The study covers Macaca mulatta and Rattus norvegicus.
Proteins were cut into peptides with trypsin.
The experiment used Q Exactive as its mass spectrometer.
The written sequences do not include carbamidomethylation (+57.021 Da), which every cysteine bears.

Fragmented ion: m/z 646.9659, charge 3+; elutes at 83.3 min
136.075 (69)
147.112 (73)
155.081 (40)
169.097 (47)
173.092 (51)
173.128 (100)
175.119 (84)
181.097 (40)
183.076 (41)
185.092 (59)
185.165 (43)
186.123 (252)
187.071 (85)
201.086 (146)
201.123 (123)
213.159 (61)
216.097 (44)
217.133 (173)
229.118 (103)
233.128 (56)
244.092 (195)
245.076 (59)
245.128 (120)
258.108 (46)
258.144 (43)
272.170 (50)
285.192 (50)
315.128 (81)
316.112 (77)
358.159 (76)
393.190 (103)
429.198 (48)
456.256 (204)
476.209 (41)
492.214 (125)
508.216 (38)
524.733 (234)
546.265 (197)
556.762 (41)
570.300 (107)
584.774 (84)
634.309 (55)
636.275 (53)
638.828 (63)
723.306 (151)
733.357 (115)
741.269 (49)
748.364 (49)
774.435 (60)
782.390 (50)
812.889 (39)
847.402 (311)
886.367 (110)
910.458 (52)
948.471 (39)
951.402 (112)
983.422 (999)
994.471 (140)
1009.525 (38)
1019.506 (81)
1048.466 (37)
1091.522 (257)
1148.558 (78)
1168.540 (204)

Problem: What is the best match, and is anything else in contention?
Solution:
* GGEAEDLVGKPYSQDMSR | very strong, 99%

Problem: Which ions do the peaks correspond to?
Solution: [(175.119, "y1"), (393.190, "y3"), (508.216, "y4"), (636.275, "y5"), (723.306, "y6"), (886.367, "y7"), (983.422, "y8"), (492.214, "y8(2+)"), (1168.540, "y10"), (584.774, "y10(2+)"), (634.309, "y11(2+)"), (748.364, "y13(2+)"), (812.889, "y14(2+)"), (244.092, "b3"), (315.128, "b4"), (216.097, "a3"), (258.108, "internal GEA"), (285.192, "internal VGK"), (316.112, "internal AED"), (358.159, "internal EDL"), (429.198, "internal AEDL"), (476.209, "internal PYSQ"), (136.075, "immonium Y")]